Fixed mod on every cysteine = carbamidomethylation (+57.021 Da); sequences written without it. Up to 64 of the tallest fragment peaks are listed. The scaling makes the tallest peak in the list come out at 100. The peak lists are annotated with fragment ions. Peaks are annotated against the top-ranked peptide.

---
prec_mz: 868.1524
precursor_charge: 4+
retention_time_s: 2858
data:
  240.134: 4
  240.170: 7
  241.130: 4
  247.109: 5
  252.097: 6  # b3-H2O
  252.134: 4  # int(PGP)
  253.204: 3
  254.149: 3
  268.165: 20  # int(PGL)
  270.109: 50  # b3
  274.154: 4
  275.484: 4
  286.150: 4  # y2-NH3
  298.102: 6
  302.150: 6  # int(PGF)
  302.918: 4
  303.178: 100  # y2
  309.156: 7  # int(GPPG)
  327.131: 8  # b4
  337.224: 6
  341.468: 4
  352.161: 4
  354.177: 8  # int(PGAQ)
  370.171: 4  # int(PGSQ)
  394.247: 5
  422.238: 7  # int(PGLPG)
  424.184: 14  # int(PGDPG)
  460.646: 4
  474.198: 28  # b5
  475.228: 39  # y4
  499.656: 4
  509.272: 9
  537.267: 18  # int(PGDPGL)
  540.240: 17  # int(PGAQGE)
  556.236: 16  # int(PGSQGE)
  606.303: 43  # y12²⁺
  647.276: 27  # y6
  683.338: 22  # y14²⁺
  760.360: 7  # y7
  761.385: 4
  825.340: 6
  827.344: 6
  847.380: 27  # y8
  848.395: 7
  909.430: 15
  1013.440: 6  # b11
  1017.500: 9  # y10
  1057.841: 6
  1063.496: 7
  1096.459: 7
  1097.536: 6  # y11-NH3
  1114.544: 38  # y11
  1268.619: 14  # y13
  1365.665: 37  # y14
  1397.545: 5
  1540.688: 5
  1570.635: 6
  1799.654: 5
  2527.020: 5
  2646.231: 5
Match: GDPGFPGAQGEPGSQGEPGDPGLPGPPGLSIGDGDQR
Probability: 0.90
Modified residues: none; Formula: C147H221N43O55; Calculated mass: 3468.5818 Da; Mass error: -0.4 ppm; Intensity explained: 78%; Cleavages seen: 14 of 36; Protein match: Collagen alpha-2(IV) chain (COL4A2, P08572); Protein's organism: Homo sapiens; Measured neutral mass: 3468.580 Da

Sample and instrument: Source species: Homo sapiens. The study profiles the proteome of extracellular vesicles (exosomes) released by four Merkel cell carcinoma cell lines, to find vesicle proteins shared across lines and linked to motility, metastasis and tumour progression. Vesicles from each cell line were analysed in a single initial run and in two further triplicate series. Experimental condition: health: Merkel cell carcinoma; material: extracellular vesicles (exosomes) from cell culture; strain: MCC26. For digestion, trypsin was used. Dissociation method: HCD.